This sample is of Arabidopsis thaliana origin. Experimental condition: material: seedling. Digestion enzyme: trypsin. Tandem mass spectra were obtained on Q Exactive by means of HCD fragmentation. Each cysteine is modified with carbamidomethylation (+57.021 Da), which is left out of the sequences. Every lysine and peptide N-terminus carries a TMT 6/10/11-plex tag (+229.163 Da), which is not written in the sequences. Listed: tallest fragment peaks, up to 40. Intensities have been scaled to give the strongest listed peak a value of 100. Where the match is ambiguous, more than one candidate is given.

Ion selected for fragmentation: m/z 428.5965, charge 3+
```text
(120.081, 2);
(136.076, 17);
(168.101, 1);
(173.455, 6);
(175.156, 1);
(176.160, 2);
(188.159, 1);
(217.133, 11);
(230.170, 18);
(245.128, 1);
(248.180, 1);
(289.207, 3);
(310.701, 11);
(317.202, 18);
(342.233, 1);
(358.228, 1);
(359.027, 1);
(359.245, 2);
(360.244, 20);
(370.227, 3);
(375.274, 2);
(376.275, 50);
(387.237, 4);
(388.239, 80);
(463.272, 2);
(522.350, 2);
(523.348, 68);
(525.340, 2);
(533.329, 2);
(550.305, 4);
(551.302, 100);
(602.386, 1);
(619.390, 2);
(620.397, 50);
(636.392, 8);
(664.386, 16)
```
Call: SAYLPFK - very strong
Elemental formula: C57[13C]8H100N10[15N]2O14 | Calculated mass: 1282.7691 Da | Explained intensity: 93% | Backbone bonds with an ion: 6 of 6 | Order taken from the database: none
Peak annotations: 376.275 y1; 523.348 y2; 620.397 y3; 310.701 y3^2+; 317.202 b1; 388.239 b2; 551.302 b3; 664.386 b4; 359.245 y1-NH3; 602.386 y3-H2O; 370.227 b2-H2O; 289.207 a1; 360.244 a2; 636.392 a4; 217.133 int. PF-CO; 245.128 int. PF; 120.081 Imm-F; 136.076 Imm-Y; 230.170 tag ion